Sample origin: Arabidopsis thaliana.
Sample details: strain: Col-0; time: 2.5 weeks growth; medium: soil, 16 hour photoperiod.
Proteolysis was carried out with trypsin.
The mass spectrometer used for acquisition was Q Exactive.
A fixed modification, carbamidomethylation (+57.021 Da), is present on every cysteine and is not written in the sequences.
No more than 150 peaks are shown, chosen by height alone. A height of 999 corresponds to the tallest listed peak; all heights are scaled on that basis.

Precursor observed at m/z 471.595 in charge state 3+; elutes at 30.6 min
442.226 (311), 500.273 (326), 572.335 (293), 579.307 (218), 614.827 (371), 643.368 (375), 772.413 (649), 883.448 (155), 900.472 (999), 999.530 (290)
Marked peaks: 572.335 [y4], 643.368 [y5], 772.413 [y6], 900.472 [y7], 999.530 [y8], 500.273 [y8++], 579.307 [y10++], 614.827 [y11++], 883.448 [y7-NH3], 442.226 [y7-NH3++]
Match: AIASAVQEAHFLR
Confidence: confident
Lower-ranked matches: -
Modifications: none | Formula: C63H101N19O18 | Calculated mass: 1411.7572 Da | Intensity explained: 100% | Bonds covered: 7 of 12 | Measured neutral mass: 1411.763 Da